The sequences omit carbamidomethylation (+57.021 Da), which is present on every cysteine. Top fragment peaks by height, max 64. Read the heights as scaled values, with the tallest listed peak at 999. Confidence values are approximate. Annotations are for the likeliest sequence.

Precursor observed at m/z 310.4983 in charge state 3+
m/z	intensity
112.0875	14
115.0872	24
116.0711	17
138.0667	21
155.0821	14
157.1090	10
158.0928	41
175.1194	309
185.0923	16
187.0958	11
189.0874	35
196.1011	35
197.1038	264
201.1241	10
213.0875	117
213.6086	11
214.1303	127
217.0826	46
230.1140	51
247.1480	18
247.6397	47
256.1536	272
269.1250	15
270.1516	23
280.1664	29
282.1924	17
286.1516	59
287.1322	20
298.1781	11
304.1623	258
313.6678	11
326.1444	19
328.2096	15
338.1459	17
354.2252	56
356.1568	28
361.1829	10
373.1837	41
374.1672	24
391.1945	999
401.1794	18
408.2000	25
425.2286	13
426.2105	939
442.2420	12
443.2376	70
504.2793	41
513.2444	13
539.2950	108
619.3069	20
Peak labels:
y3	391.1945
b4	426.2105
y1	175.1194
b2-NH3	197.1038
y2	304.1623
b2	214.1303
internal PD	213.0875
b5	539.2950
y2-H2O	286.1516
internal SE	217.0826
y1-NH3	158.0928
y4	504.2793
y3-H2O	373.1837
internal SE-CO	189.0874
y3²⁺	196.1011
b4-H2O	408.2000
y3-NH3	374.1672
b5²⁺	270.1516
y5	619.3069
y2-NH3	287.1322
internal PD-CO	185.0923
R-NH3 immonium	112.0875
y3-H2O²⁺	187.0958
b4²⁺	213.6086
b6²⁺	313.6678
internal IS	201.1241
y1-H2O	157.1090
Likeliest peptide: GRPDISER, very strong
Modifications: none
Elemental formula: C37H64N14O14
Calculated mass: 928.4726 Da
Precursor error: +0.5 ppm
Share of listed intensity explained: 82%
Cleavages seen: 6 of 7
Neutral mass: 928.473 Da
Residues the ladder does not order: G1-R2

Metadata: The sample is from Homo sapiens. The sample was digested using trypsin. Fragmentation method: HCD.